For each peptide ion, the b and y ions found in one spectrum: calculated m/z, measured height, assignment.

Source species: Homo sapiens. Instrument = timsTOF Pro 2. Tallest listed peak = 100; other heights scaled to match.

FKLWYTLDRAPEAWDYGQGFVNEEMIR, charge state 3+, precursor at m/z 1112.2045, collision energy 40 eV
276.171   34.3 b2, 389.255   51.4 b3, 548.286   50.0 y4, 575.334   30.0 b4, 647.851   50.0 b10++
738.397   28.6 b5, 760.898   40.0 b12++, 791.372   14.3 y6, 890.440   60.0 y7, 946.970   95.7 b15++
952.529   98.6 b7, 1020.960   100.0 y17++, 1094.530   32.9 y9, 1121.042   31.4 b18++, 1223.657   14.3 b9
1248.584   68.6 y21++, 1294.694   14.3 b10, 1299.108   54.3 y22++, 1329.642   41.4 b22++, 1380.640   55.7 y23++
1442.673   35.7 y12, 1473.679   75.7 y24++, 1530.221   55.7 y25++, 1557.700   34.3 y13

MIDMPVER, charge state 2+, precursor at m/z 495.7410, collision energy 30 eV
175.119   10.1 y1, 245.132   4.4 b2, 304.162   3.2 y2, 360.159   31.6 b3, 403.230   8.6 y3
500.283   84.0 y4, 631.323   100.0 y5, 746.350   73.9 y6, 859.434   18.7 y7

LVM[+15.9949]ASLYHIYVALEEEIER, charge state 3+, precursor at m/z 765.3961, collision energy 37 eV
213.160   11.5 b2, 304.162   64.4 y2, 360.195   77.0 b3, 417.246   29.9 y3, 431.232   57.5 b4
459.232   31.0 y7++, 466.239   100.0 b8++, 494.751   60.9 y8++, 518.264   11.5 b5, 522.781   50.6 b9++
544.285   50.6 y9++, 546.288   13.8 y4, 604.313   35.6 b10++, 631.348   26.4 b6, 653.847   25.3 b11++
675.331   63.2 y5, 750.888   80.5 y12++, 794.412   12.6 b7, 804.373   81.6 y6, 832.420   27.6 y13++
888.962   49.4 y14++, 917.457   25.3 y7, 931.471   44.8 b8, 932.478   12.6 y15++, 967.997   50.6 y16++
988.495   75.9 y8, 1041.514   97.7 y17++, 1044.555   44.8 b9, 1087.563   14.9 y9, 1091.048   63.2 y18++
1207.618   34.5 b10, 1250.626   93.1 y10, 1306.686   12.6 b11, 1363.710   11.5 y11, 1377.724   11.5 b12

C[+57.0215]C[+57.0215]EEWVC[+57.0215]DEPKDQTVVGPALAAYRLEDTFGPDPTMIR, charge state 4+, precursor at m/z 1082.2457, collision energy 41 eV
450.111   17.1 b3, 617.344   70.8 y5, 765.233   29.3 b5, 804.792   100.0 b12++, 1018.413   13.4 b16++
1117.567   45.1 y20++, 1146.078   47.6 y21++, 1195.612   12.2 y22++, 1268.402   28.1 b9

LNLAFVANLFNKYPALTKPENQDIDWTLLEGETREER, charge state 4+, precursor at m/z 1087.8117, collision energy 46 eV
304.162   80.2 y2, 341.218   57.0 b3, 345.680   23.3 y5++, 410.201   26.7 y6++, 412.255   55.8 b4
438.712   81.4 y7++, 503.233   24.4 y8++, 559.324   32.6 b5, 658.392   54.6 b6, 729.429   27.9 b7
803.443   48.8 b14++, 843.472   75.6 b8, 873.936   70.9 y14++, 876.417   24.4 y7, 895.504   61.6 b16++
946.027   57.0 b17++, 956.556   26.7 b9, 1117.022   11.6 y18++, 1165.548   100.0 y19++, 1229.596   11.6 y20++
1231.628   53.5 y10, 1280.120   45.3 y21++, 1336.662   58.2 y22++, 1502.238   11.6 y25++, 1508.826   26.7 b13
1615.848   47.7 b28++

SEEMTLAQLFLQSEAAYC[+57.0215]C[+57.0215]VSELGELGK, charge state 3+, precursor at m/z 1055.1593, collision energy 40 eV
317.218   77.6 y3, 346.124   100.0 b3, 477.165   83.6 b4, 503.282   55.2 y5, 616.366   88.0 y6
626.289   34.3 y11++, 707.821   82.1 y12++, 778.858   16.4 y14++, 890.392   32.8 b8, 1007.466   29.9 y18++
1091.540   14.9 y10, 1137.543   71.6 y20++, 1150.545   16.4 b10, 1201.572   29.9 y21++, 1414.634   46.3 y12

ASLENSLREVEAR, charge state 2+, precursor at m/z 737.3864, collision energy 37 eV
246.156   100.0 y2, 401.203   63.1 b4, 474.267   32.3 y4, 515.246   63.1 b5, 602.278   38.5 b6
603.310   20.0 y5, 871.463   15.4 b8, 959.527   40.0 y8, 1099.574   53.9 b10, 1228.617   16.9 b11
1299.654   33.8 b12